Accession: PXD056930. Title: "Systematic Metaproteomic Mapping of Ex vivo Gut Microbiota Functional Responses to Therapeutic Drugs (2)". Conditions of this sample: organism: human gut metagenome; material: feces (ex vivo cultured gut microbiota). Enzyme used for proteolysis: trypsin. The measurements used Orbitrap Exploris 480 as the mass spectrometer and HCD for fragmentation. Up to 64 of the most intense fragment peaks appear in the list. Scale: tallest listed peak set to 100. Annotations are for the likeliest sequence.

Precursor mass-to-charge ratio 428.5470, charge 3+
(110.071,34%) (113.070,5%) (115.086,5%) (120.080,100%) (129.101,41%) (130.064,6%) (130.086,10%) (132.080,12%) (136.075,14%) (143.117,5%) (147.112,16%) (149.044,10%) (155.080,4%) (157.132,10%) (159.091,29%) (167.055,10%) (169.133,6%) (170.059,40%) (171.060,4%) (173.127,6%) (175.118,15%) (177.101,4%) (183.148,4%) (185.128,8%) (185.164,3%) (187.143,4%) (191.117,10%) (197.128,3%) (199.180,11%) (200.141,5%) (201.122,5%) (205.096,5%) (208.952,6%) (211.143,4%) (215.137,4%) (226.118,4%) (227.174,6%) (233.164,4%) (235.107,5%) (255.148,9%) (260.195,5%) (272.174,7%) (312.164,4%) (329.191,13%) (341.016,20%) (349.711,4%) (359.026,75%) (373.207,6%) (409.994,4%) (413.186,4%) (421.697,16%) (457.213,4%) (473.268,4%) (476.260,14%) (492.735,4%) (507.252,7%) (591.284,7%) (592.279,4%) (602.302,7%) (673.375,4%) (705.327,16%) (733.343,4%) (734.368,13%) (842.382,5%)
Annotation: 175.118 -> y1 +R, 329.191 -> y3 +PG, 476.260 -> y4 +F, 591.284 -> y5 +D, 705.327 -> y6 +N, 842.382 -> y7 +H, 421.697 -> y7++, 457.213 -> y8++ +A, 492.735 -> y9++ +A, 312.164 -> y3-NH3, 413.186 -> y7-NH3++, 272.174 -> a2, 110.071 -> imm. H, 120.080 -> imm. F, 159.091 -> imm. W
Possible sequences: {"WLAAHNDFPGR": "confident, 99%"}
Monoisotopic mass: 1282.6207 Da
Share of listed intensity explained: 37%
Bonds covered: 8 of 10
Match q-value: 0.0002
Neutral mass: 1282.619 Da